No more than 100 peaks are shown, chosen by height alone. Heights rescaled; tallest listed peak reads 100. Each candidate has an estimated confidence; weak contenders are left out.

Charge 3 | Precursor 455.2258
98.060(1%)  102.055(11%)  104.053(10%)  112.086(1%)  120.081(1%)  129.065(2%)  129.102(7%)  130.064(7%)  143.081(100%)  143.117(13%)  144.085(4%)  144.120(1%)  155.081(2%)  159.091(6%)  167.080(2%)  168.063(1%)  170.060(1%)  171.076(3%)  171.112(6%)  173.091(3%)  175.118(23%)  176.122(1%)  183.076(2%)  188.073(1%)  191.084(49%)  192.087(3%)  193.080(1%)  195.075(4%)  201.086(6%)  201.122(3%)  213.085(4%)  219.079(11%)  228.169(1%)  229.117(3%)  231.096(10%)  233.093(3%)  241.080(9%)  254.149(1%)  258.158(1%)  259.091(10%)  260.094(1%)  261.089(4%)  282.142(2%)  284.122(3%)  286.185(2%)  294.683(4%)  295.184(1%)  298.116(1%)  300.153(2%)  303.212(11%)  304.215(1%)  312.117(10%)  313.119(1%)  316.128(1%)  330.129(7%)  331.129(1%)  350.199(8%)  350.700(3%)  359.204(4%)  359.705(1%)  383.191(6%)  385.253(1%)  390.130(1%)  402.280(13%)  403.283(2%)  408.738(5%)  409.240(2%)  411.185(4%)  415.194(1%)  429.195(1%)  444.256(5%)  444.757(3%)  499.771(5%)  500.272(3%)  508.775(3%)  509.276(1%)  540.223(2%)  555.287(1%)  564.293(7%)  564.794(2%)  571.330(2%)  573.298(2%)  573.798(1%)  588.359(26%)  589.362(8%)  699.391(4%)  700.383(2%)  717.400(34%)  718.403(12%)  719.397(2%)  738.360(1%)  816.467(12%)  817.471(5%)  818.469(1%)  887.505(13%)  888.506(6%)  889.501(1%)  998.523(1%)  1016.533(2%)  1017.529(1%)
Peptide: SMEEAVEWVKR
P(correct): 99%
Modifications: none | Chemical formula: C59H94N16O19S | Matched intensity: 72% | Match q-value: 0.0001 | Species: Nitrospira moscoviensis | Precursor neutral mass: 1362.656 Da
Fragment assignments:
m/z 102.06: imm. E
m/z 104.05: imm. M
m/z 112.09: imm. R-NH3
m/z 143.12: int AV-CO
m/z 144.12: int AV-CO M+1
m/z 159.09: imm. W
m/z 171.11: int AV
m/z 173.09: int EA-CO
m/z 175.12: y1
m/z 176.12: y1 M+1
m/z 183.08: int EA-H2O
m/z 191.08: a2
m/z 192.09: a2 M+1
m/z 201.09: int EA
m/z 201.12: int VE-CO
m/z 219.08: b2
m/z 228.17: int VK
m/z 229.12: int VE
m/z 231.10: int EE-CO
m/z 233.09: int ME-CO
m/z 241.08: int EE-H2O
m/z 259.09: int EE
m/z 260.09: int EE M+1
m/z 261.09: int ME
m/z 282.14: int EAV-H2O
m/z 286.19: y2-NH3
m/z 294.68: y4(2+)
m/z 295.18: y4(2+) M+1
m/z 298.12: int EW-H2O
m/z 300.15: int EAV
m/z 303.21: y2
m/z 304.22: y2 M+1
m/z 312.12: int EEA-H2O
m/z 313.12: int EEA-H2O M+1
m/z 316.13: int EW
m/z 330.13: int EEA
m/z 331.13: int EEA M+1
m/z 350.20: y5-H2O(2+)
m/z 350.70: y5-H2O(2+) M+1
m/z 359.20: y5(2+)
m/z 359.71: y5(2+) M+1
m/z 385.25: y3-NH3
m/z 390.13: int MEE
m/z 402.28: y3
m/z 403.28: y3 M+1
m/z 408.74: y6(2+)
m/z 409.24: y6(2+) M+1
m/z 415.19: int VEW
m/z 429.20: int EEAV
m/z 444.26: y7(2+)
m/z 444.76: y7(2+) M+1
m/z 499.77: y8-H2O(2+)
m/z 500.27: y8-H2O(2+) M+1
m/z 508.78: y8(2+)
m/z 509.28: y8(2+) M+1
m/z 564.29: y9-H2O(2+)
m/z 564.79: y9-H2O(2+) M+1
m/z 571.33: y4-NH3
m/z 573.30: y9(2+)
m/z 573.80: y9(2+) M+1
m/z 588.36: y4
m/z 589.36: y4 M+1
m/z 699.39: y5-H2O
m/z 717.40: y5
m/z 718.40: y5 M+1
m/z 816.47: y6
m/z 817.47: y6 M+1
m/z 818.47: y6 M+2
m/z 887.51: y7
m/z 888.51: y7 M+1

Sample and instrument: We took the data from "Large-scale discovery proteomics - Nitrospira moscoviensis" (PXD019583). The sample was sourced from Nitrospira moscoviensis. Recorded for this sample: run type: fraction series; strain: M-1; genome: NZ_CP011801.1; material: cells; medium: NOB mineral salts medium with nitrite; setting: membrane bioreactor, steady state; extract: soluble protein fraction, high pH reversed-phase fractionated; fraction: high pH fraction 4. Digested with trypsin. Analysis was carried out on Q Exactive.